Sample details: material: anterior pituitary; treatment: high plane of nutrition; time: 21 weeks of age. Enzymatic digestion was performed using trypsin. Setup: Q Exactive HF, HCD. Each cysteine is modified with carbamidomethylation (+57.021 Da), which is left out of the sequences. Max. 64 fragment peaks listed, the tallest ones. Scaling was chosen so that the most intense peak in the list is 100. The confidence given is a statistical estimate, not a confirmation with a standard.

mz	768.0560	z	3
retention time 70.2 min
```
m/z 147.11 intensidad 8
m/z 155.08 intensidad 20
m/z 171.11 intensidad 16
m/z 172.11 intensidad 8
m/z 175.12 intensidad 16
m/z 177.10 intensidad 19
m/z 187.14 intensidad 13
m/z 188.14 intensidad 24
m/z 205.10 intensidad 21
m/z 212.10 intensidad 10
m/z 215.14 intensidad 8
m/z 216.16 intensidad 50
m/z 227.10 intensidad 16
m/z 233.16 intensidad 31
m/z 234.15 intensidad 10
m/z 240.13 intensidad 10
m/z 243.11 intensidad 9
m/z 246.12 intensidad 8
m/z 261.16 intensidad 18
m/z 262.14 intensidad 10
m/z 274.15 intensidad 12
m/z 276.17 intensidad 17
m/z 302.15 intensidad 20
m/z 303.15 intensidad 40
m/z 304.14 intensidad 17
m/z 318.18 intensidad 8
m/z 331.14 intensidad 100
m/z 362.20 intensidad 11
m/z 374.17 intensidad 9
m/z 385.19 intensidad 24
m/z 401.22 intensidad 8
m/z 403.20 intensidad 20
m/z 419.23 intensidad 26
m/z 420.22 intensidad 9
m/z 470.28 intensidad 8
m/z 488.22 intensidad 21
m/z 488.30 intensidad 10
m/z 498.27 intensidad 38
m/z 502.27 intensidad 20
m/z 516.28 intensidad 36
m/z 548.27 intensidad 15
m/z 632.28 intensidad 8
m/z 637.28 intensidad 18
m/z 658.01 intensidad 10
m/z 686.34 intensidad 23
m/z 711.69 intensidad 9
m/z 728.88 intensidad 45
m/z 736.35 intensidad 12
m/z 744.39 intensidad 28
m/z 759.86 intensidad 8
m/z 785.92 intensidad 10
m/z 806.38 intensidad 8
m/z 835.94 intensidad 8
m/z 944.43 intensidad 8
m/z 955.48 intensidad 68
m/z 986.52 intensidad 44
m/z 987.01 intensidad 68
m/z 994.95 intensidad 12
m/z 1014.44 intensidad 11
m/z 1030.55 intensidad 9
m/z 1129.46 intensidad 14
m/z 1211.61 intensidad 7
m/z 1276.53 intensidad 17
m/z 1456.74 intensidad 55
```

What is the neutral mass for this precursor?
A neutral mass of 2301.146 Da follows from (m/z − 1.00728) × 3.

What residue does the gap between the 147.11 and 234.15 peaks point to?
Observed difference: 87.04. Matching residue: serine (S). Residue mass: 87.03.

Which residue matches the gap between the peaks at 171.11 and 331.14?
The two peaks differ by 160.03; this matches cysteine (C) with carbamidomethylation, residue mass 160.03.

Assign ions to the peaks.
147.11: y1
171.11: b2
234.15: y2
302.15: int PGF
303.15: a3
331.14: b3
362.20: y4
374.17: int PEF
401.22: y5-H2O
403.20: int PGFT
419.23: y5
502.27: int PEFK
516.28: int PGFTL
548.27: y6
632.28: b6
658.01: y19^3
728.88: y14^2
744.39: y8
835.94: y16^2
955.48: y10
986.52: y19^2
987.01: y19^2 M+1
1456.74: y14

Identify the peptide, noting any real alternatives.
LGCPGFTLPEFKPNPVEGGASK
Match confidence: 0.99